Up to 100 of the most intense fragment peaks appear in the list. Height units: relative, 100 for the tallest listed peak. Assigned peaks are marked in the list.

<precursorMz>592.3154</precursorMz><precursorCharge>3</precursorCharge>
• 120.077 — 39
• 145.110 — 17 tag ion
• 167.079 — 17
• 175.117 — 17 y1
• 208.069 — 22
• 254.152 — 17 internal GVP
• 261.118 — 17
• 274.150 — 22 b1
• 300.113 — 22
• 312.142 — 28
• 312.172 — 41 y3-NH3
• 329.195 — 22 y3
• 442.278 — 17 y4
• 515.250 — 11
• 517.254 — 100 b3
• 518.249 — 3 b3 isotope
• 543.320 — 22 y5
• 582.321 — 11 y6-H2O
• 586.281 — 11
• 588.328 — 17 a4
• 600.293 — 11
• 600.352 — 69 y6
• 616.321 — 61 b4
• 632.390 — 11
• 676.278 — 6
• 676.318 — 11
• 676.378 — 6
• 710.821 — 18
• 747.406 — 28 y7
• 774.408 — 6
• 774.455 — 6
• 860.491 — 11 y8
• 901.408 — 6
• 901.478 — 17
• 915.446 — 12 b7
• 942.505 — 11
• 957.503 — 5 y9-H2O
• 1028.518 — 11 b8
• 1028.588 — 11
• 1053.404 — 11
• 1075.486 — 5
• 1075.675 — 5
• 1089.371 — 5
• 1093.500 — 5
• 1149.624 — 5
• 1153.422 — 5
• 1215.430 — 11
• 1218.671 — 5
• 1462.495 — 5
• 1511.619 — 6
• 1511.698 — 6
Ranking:
  [+144.1021]-EWGVPSDLFGTLPGR - 99%
Modifications: an iTRAQ 4-plex tag on the N-terminus; Precursor error: +4.1 ppm; Bond coverage: 10 of 14; Protein's organism: Corchorus olitorius; Measured neutral mass: 1773.924 Da

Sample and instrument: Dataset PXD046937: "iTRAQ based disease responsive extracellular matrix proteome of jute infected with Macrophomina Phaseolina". Sampled organism(s): Corchorus olitorius. The study asks how the extracellular matrix (cell wall) proteome of jute seedlings changes over time after infection with the stem rot fungus Macrophomina phaseolina. An uninfected control and samples taken at 24, 48 and 96 hours post infection were labelled with iTRAQ 4-plex, pooled, split by SCX into eight fractions and analysed by LC-MS/MS, with four biological replicates described. Sample details: run type: fraction series; material: seedling extracellular matrix; extract: CaCl2-extracted cell wall proteins; itraq mix: uninfected control (114), Macrophomina phaseolina infected 24 h (115), 48 h (116), 96 h (117); fraction: SCX fraction 6. For digestion, trypsin was used. Spectrometer: TripleTOF 6600.